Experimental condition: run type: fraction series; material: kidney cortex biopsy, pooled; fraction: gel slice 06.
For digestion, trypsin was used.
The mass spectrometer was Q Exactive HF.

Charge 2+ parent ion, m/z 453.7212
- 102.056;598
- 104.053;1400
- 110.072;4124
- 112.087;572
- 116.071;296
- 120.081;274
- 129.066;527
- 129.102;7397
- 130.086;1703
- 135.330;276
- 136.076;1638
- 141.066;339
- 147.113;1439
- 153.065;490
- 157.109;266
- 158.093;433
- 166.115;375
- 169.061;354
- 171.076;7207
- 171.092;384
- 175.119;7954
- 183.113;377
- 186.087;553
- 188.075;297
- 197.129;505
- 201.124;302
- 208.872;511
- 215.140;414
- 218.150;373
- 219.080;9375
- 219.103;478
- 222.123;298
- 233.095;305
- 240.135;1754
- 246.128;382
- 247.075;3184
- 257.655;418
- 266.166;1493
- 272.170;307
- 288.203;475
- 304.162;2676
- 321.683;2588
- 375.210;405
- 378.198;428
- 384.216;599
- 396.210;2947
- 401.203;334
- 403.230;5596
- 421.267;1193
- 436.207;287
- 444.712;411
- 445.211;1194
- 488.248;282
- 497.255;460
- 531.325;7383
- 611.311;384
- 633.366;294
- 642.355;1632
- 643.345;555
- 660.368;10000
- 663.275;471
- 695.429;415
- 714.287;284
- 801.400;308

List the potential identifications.
DMEKVER, probability 99%

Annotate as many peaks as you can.
102.056 = imm E | 104.053 = imm M | 112.087 = imm R-NH3 | 157.109 = y1-H2O+ | 158.093 = y1-NH3+ | 175.119 = y1+ | 219.080 = a2+ | 247.075 = b2+ | 257.655 = y4-NH3++ | 266.166 = y4++ | 304.162 = y2+ | 321.683 = y5-H2O++ | 396.210 = y6++ | 403.230 = y3+ | 444.712 = precursor-H2O++ | 445.211 = precursor-NH3++ | 531.325 = y4+ | 642.355 = y5-H2O+ | 643.345 = y5-NH3+ | 660.368 = y5+

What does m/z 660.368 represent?
mz=660.368; ion=y5+; description=the last 5 residues (EKVER), charge 1+

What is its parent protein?
Pleckstrin homology domain-containing family A member 7 (PLEKHA7, Q6IQ23), residues 292 to 298.